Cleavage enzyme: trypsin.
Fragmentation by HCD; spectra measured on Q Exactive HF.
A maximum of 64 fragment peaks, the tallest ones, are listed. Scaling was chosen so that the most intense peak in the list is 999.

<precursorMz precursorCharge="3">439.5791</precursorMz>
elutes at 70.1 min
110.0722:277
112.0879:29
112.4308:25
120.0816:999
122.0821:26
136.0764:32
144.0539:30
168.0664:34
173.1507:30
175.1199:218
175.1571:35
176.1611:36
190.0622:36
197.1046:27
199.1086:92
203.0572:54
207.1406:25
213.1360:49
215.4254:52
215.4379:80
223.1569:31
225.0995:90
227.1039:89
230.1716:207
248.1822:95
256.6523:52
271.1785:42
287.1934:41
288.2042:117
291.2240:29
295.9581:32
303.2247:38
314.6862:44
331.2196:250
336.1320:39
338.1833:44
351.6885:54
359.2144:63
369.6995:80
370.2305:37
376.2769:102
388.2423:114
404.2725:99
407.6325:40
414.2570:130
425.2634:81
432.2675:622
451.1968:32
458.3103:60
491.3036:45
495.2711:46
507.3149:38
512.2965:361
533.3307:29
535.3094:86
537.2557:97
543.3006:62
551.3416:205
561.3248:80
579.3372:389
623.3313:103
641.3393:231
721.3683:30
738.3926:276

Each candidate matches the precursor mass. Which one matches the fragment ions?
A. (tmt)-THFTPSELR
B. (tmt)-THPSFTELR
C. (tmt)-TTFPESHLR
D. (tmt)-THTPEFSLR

(tmt)-TTFPESHLR, option C. Matched ions (b and y): 4 for A, 3 for B, 12 for C and 3 for D.

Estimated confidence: 99%
What each peak is: {"y1": 175.1199, "y2": 288.2042, "y3": 425.2634, "y3++": 213.1360, "y4": 512.2965, "y4++": 256.6523, "y5": 641.3393, "y6": 738.3926, "y6++": 369.6995, "b1": 331.2196, "b2": 432.2675, "b3": 579.3372, "y2-NH3": 271.1785, "y4-NH3": 495.2711, "y5-H2O": 623.3313, "y6-NH3": 721.3683, "b2-H2O": 414.2570, "b3-H2O": 561.3248, "a1": 303.2247, "a2": 404.2725, "a3": 551.3416, "int. SH-CO": 197.1046, "int. PE-CO": 199.1086, "int. SH": 225.0995, "int. PE": 227.1039, "int. SHL": 338.1833, "int. PESH": 451.1968, "H immonium": 110.0722, "R-NH3 immonium": 112.0879, "F immonium": 120.0816, "whole tag": 230.1716}